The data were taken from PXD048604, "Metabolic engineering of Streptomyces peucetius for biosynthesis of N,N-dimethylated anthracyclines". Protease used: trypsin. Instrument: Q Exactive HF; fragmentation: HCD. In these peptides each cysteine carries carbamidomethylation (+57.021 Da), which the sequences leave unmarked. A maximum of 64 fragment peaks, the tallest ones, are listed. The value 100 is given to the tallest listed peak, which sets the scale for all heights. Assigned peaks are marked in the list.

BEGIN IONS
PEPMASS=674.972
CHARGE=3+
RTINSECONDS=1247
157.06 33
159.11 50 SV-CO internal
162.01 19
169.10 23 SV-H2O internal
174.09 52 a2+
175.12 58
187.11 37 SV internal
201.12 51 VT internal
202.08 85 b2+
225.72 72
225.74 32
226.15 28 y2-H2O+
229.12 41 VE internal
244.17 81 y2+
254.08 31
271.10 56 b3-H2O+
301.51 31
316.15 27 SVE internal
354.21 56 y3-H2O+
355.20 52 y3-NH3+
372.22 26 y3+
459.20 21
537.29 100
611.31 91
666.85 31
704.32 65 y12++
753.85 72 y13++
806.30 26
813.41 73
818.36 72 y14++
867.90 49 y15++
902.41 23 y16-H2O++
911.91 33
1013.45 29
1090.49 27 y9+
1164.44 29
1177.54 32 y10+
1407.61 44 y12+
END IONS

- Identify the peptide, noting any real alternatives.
  NSSVEVTESGTERCDQPK
Certainty: 0.99

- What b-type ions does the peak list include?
  b2.